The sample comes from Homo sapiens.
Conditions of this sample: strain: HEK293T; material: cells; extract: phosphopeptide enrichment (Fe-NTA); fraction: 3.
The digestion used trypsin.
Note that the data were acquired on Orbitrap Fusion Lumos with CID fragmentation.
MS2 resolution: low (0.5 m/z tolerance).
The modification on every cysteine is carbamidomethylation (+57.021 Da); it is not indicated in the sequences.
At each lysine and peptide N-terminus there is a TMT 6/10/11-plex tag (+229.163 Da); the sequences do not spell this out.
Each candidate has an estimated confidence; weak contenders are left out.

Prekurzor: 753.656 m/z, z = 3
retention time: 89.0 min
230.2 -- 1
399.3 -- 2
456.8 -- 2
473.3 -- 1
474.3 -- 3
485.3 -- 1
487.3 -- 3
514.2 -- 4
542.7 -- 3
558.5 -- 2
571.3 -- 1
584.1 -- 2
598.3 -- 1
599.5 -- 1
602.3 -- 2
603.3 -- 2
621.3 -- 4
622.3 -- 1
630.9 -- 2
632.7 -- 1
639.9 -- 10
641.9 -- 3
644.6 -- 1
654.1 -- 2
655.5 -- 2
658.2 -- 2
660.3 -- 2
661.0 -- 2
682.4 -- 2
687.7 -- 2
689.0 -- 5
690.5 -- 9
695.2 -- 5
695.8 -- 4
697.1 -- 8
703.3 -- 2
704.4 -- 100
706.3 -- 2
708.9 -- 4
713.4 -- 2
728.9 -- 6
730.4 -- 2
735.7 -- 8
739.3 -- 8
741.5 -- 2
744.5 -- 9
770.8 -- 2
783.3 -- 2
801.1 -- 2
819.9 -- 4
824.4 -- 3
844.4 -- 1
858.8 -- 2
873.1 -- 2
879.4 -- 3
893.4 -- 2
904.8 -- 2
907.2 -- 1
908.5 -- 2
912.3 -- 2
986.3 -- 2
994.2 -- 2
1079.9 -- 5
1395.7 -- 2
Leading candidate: HFPGEDGDT[Phospho]DEEFWIR 99%
Matched intensity: 18%
Backbone bonds with an ion: 6 of 15
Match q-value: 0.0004
Neutral mass: 2257.946 Da
Residues whose order the peaks leave open: H1-F2, P3-D6, G7-D8, T9-D10, W14-R16
Annotated peaks: 456.8 b6^2+, 474.3 y3, 514.2 b2, 542.7 b8^2+, 584.1 b9-H3PO4^2+, 603.3 y4-H2O, 621.3 y4, 622.3 y4 13C, 641.9 b10-H3PO4^2+, 690.5 b10^2+, 706.3 b11-H3PO4^2+, 770.8 b12-H3PO4^2+, 819.9 b12^2+, 824.4 y14-H3PO4^2+, 879.4 y6, 893.4 b13^2+